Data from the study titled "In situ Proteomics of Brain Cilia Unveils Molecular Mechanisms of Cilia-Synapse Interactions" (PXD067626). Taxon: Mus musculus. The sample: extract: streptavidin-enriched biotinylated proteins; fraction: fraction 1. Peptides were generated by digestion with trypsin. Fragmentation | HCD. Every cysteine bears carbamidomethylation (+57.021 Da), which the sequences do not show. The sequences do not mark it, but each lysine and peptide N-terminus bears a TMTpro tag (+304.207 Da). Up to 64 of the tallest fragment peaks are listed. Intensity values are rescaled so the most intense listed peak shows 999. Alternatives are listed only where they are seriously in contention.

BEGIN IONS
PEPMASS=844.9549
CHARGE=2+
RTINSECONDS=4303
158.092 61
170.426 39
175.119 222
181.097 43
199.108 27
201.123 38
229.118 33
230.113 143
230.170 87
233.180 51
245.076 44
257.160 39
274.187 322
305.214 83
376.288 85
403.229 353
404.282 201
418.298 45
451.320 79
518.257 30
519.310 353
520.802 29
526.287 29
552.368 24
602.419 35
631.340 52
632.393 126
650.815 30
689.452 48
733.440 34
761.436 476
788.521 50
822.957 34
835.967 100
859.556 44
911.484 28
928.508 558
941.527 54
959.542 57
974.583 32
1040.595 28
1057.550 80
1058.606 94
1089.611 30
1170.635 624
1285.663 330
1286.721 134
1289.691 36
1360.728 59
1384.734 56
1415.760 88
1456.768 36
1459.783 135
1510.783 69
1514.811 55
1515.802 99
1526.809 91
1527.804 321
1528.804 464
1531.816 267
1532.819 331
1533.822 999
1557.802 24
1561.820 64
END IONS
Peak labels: y2 (230.113), tag ion (305.214), b1 (418.298), b3 (602.419), b4 (689.452), b5 (788.521), b6 (859.556), b7 (974.583), b8 (1089.611), b10 (1289.691), b11 (1360.728), b12 (1459.783)
Putative peptide: LIASVADDEAAVPN
P(correct): 0.90
Calculated mass: 1687.8953 Da; Precursor mass error: -0.0 ppm; Intensity explained: 8%; Cleavages seen: 10 of 13; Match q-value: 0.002; Taxon: Mus musculus; Measured neutral mass: 1687.895 Da